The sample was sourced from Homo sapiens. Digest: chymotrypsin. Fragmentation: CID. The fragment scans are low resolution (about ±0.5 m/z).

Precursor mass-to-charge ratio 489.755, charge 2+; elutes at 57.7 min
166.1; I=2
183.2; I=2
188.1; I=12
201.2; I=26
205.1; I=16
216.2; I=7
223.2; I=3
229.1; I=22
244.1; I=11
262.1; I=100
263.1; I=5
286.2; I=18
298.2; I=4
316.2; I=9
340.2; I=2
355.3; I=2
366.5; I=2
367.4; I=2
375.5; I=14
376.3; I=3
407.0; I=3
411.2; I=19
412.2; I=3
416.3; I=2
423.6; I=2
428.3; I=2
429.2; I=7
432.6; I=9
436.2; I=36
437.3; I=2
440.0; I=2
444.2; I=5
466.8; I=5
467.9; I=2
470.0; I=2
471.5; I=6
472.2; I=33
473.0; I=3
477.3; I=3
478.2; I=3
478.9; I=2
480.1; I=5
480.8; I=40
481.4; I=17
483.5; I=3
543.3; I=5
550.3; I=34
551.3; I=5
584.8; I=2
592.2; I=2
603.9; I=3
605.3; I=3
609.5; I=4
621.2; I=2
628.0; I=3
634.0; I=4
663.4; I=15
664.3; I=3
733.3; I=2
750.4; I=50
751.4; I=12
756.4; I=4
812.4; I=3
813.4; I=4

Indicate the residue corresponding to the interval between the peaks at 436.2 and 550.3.
Gap 114.1: asparagine (N), residue mass 114.0.

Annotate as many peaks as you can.
- y1, 166.1
- y2, 223.2
- y4, 436.2
- y5, 550.3
- y6, 663.4
- y7, 750.4
- y8^2, 432.6
- b2, 229.1
- b3, 316.2
- b4, 429.2
- b5, 543.3
- b7, 756.4
- b8, 813.4
- y2-H2O, 205.1
- b3-H2O, 298.2
- b4-H2O, 411.2
- a2, 201.2
- prec-H2O^2, 480.8
- b4-H2O+i, 412.2
- y4+i, 437.3
- y5+i, 551.3
- y6+i, 664.3
- y7+i, 751.4

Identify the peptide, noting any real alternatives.
DLSINGRGF
Confidence: firm

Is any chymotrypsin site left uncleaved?
1, after L2.

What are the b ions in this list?
b2, b3, b4, b5, b7 and b8.

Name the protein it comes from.
Cubilin (CUBN, O60494), residues 1491 to 1499.